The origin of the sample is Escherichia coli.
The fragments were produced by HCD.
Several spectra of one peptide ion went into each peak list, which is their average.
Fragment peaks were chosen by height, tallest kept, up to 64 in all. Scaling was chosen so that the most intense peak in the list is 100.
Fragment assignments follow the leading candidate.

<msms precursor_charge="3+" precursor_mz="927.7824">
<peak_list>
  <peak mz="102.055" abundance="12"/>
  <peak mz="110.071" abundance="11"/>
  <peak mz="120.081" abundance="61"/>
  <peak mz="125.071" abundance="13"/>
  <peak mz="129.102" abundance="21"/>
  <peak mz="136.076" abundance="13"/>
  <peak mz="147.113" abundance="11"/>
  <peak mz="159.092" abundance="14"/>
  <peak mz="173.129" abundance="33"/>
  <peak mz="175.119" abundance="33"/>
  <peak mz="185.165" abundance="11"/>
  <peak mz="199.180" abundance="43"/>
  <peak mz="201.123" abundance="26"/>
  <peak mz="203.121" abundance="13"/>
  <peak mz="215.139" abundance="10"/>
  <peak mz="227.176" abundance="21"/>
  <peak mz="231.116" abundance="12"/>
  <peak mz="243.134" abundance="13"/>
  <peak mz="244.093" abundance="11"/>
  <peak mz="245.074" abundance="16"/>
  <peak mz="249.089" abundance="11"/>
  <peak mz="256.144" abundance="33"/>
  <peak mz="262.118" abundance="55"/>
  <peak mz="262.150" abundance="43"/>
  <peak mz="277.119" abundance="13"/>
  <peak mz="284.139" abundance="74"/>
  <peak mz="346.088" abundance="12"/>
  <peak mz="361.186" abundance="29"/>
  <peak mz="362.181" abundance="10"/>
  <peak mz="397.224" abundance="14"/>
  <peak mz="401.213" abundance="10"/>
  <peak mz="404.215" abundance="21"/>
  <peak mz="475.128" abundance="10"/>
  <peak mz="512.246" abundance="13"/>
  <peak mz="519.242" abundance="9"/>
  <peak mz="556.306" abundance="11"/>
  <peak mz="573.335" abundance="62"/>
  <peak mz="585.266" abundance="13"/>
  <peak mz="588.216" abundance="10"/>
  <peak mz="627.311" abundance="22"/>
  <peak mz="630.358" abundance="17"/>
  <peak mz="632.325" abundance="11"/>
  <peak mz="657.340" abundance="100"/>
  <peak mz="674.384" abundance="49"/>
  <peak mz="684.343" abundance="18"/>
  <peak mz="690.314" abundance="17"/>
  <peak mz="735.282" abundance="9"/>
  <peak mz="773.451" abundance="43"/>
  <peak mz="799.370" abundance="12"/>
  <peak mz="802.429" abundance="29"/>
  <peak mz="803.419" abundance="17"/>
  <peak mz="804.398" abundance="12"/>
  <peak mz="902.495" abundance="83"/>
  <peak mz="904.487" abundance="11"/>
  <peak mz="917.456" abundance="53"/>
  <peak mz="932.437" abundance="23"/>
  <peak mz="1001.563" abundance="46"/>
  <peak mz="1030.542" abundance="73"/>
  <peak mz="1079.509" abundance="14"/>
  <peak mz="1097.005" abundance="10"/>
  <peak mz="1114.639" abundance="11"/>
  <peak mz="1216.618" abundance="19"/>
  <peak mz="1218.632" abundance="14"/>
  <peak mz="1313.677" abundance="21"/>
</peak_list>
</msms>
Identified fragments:
175.119 → y1 +R
262.150 → y2 +S
684.343 → y6
799.370 → y7 +D
284.139 → y5-H2O++
110.071 → H immonium
120.081 → F immonium
Candidate sequences:
1. FN[Deamidated]VLLGDN[Deamidated]HGLDIDTLDKDVAHDSR: 0.90
Elemental formula: C119H185N33O44
Protein: Glycine dehydrogenase (decarboxylating) (gcvP, P33195)
Residues: 437-461
Organism: Escherichia coli